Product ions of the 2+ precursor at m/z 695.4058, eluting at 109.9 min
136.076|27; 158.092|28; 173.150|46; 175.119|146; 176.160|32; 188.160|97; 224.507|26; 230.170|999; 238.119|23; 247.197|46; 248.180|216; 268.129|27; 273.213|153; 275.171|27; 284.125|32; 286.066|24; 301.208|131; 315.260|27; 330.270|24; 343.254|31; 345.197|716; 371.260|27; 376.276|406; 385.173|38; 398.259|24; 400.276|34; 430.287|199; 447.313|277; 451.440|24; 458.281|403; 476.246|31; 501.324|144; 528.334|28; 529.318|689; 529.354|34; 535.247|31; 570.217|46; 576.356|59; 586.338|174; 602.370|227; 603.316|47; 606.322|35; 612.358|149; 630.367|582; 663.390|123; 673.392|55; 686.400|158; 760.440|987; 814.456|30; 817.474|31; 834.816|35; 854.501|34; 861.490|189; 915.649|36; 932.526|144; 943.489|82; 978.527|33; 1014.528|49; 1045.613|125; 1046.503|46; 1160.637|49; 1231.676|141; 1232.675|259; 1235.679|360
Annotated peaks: y1 +K[+229.1629] at 376.276 | y2 +A at 447.313 | y3 +E at 576.356 | y4 +S at 663.390 | y5 +P at 760.440 | y6 +T at 861.490 | y7 +A at 932.526 | y8 +L at 1045.613 | b1 +[+229.1629]-D at 345.197 | b2 +L at 458.281 | b3 +A at 529.318 | b4 +T at 630.367 | b6 +PS at 814.456 | b7 +E at 943.489 | b8 +A at 1014.528 | b4-H2O at 612.358 | a2 at 430.287 | a3 at 501.324 | a4 at 602.370 | parent-H2O++ at 686.400 | internal-PSEA at 385.173 | tag ion at 230.170
First choice: [+229.1629]-DLATPSEAK[+229.1629] [0.99]
Modified residues: a TMT 6/10/11-plex tag on the N-terminus and a TMT 6/10/11-plex tag on K9
Chemical formula: C55[13C]8H106N12[15N]2O20
Calculated monoisotopic mass: 1388.7917 Da
Bonds covered: 8 of 8
Protein: Ras-responsive element-binding protein 1 (RREB1, Q92766)
Residues: 949-957
Observed mass: 1388.797 Da

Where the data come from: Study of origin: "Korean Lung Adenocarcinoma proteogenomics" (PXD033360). This one is from Homo sapiens. Recorded for this sample: material: lung tissue; clinical group: never-smoker lung adenocarcinoma without EGFR or ALK alteration; extract: tryptic peptides, high-pH reversed-phase fraction, global proteome; fraction: 7. The protease here was trypsin. The spectra come from Q Exactive, and fragmentation was by HCD.